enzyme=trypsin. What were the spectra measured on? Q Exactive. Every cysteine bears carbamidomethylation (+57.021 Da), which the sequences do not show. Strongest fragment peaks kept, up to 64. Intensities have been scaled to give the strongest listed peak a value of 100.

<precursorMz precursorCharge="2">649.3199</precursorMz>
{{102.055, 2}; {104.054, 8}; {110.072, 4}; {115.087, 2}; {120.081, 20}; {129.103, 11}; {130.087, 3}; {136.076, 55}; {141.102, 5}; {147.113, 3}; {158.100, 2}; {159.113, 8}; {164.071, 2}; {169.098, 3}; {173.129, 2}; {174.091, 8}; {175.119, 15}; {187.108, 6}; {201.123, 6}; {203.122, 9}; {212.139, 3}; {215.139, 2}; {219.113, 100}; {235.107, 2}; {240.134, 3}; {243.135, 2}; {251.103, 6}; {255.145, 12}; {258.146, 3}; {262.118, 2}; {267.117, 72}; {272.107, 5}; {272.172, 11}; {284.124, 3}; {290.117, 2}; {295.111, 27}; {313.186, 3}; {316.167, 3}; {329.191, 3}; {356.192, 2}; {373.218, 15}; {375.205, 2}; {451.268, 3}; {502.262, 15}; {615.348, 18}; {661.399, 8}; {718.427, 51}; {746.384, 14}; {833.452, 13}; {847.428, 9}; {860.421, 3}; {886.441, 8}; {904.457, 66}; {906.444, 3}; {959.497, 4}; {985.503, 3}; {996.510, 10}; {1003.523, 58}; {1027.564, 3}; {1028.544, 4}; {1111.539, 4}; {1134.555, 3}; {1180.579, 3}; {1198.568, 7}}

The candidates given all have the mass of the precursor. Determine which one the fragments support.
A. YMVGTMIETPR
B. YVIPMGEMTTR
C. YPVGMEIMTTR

A - YMVGTMIETPR.

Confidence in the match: confident
Explained peaks: 267.117 is a2, 904.457 is y8, 1003.523 is y9, 136.076 is immonium Y, 295.111 is b2, 615.348 is y5, 373.218 is y3, 502.262 is y4, 175.119 is y1, 746.384 is y6, 255.145 is y2-NH3, 272.172 is y2, 847.428 is y7, 104.054 is immonium M, 886.441 is y8-H2O, 272.107 is int. GTM-H2O, 240.134 is int. VGT-H2O, 258.146 is int. VGT, 985.503 is y9-H2O, 1134.555 is y10, 215.139 is int. IE-CO, 356.192 is y3-NH3, 290.117 is int. GTM, 243.135 is int. IE, 102.055 is immonium E